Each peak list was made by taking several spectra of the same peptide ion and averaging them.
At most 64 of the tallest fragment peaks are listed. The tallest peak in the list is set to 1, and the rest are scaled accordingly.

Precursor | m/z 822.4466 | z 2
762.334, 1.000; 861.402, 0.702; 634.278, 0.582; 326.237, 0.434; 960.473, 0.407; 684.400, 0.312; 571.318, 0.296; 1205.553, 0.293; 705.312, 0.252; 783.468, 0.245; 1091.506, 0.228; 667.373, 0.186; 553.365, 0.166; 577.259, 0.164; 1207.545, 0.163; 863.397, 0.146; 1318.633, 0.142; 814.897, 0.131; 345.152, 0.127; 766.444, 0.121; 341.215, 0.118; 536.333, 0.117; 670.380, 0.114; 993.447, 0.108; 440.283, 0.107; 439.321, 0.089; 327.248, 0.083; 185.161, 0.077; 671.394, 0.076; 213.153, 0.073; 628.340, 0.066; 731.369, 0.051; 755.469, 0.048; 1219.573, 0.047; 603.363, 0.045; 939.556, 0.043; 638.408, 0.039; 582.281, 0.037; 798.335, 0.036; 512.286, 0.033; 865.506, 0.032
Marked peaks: 577.259 = y(5); 634.278 = y(6) +G; 705.312 = y(7) +A; 762.334 = y(8) +G; 861.402 = y(9) +V; 960.473 = y(10) +V; 1091.506 = y(11) +M; 1205.553 = y(12) +N; 1318.633 = y(13) +I; 213.153 = b(2) +VI; 326.237 = b(3) +I; 439.321 = b(4) +I; 553.365 = b(5) +N; 684.400 = b(6) +M; 783.468 = b(7) +V; 939.556 = b(9) +VG; 536.333 = b(5)-NH3; 667.373 = b(6)-NH3; 766.444 = b(7)-NH3; 865.506 = b(8)-NH3; 185.161 = a(2); 755.469 = a(7); 341.215 = internal IIN; 345.152 = internal NMV
Shortlist:
1. VIIINMVVGAGPSDMK [secure]
Formula: C72H126N18O21S2
Theoretical neutral mass: 1642.8786 Da
Matched intensity: 79%
Bond coverage: 10 of 15
Source protein: O-methyltransferase ZRP4 (ZRP4, P47917)
Stretches of unproven order: V1-I2, P12-K16

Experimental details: Species of origin: Zea mays. The fragmentation method was CID.